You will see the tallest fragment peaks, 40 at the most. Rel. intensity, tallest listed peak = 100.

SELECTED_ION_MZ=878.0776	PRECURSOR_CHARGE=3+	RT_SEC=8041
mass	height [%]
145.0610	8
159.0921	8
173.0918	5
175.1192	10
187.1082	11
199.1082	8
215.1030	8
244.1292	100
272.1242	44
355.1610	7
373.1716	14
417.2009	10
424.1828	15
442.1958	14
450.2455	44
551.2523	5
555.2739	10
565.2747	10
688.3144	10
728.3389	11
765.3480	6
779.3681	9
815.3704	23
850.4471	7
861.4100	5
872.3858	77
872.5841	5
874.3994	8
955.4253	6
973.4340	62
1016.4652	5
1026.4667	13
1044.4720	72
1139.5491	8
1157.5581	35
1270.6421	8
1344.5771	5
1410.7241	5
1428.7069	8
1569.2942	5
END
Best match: (cam)-DVTSLDWNSEGTLLATGSYDGFAR
How sure: favoured
Close rivals: none close
Neutral mass: 2631.211 Da
Ions assigned: 145.06 = a1, 159.09 = Imm-W, 173.09 = int(AT), 175.12 = y1, 244.13 = a2, 272.12 = b2, 355.16 = b3-H2O, 373.17 = b3, 417.20 = int(TSLD), 442.20 = b4-H2O, 450.25 = y4, 555.27 = b5-H2O, 565.27 = y5, 688.31 = b6, 728.34 = y6, 779.37 = y15^2+, 815.37 = y7, 872.39 = y8, 874.40 = b7, 955.43 = y9-H2O, 973.43 = y9, 1026.47 = y10-H2O, 1044.47 = y10, 1139.55 = y11-H2O, 1157.56 = y11, 1270.64 = y12, 1344.58 = b12-H2O, 1428.71 = y14

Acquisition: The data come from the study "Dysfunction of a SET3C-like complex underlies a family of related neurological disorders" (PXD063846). Taxonomy: Mus musculus. Recorded for this sample: strain: Flp-In T-REx 293; material: cells; genotype: TBLR1 knockout; treatment: bait: wild-type TBLR1-mCherry. The digest was prepared with trypsin. Fragmentation type: HCD.